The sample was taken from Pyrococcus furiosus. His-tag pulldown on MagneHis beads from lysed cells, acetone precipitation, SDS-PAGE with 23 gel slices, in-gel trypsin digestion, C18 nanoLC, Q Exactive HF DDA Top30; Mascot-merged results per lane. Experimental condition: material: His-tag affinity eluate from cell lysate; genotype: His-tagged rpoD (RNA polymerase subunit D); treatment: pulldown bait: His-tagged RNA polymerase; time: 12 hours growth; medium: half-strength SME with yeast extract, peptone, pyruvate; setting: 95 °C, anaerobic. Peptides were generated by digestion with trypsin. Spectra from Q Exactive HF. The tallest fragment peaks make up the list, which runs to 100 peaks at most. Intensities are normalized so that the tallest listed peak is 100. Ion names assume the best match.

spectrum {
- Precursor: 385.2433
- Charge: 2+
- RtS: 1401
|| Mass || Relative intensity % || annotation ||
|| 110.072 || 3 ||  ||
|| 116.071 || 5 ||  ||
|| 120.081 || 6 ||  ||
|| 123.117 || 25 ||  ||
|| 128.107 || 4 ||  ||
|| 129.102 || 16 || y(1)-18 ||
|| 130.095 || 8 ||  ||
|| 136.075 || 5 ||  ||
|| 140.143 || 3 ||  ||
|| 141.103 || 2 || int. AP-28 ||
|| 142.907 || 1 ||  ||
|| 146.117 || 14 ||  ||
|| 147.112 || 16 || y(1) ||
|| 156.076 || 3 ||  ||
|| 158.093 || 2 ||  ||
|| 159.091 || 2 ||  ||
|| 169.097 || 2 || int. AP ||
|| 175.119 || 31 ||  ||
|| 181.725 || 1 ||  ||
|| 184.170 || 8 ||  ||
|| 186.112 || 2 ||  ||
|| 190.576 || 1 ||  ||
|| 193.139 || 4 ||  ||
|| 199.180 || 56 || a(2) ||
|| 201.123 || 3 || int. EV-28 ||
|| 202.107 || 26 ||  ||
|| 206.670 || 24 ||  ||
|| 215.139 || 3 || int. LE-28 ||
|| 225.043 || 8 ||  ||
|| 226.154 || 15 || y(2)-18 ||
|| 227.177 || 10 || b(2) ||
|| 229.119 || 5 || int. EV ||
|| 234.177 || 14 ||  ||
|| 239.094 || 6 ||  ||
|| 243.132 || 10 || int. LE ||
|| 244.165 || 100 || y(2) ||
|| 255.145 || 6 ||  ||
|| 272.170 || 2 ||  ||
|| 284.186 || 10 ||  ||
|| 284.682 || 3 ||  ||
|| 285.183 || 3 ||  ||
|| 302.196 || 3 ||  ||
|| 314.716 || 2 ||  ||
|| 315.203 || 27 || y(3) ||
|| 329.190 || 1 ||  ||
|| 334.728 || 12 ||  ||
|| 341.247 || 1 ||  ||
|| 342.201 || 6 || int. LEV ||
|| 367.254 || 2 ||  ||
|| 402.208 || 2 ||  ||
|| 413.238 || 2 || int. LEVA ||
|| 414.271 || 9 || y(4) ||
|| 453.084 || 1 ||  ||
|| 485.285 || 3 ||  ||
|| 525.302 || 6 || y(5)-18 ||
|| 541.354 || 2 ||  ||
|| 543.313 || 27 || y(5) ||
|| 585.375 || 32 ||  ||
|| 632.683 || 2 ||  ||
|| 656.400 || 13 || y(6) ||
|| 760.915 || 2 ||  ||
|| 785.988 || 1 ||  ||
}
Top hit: LLEVAPK (near certain, 99%)
Error: -3.2 ppm
Matched intensity: 52%
Protein match: Cell division protein FtsZ 1 (ftsZ1, Q8TZK3)
Protein's organism: Pyrococcus furiosus
Stretches of unproven order: none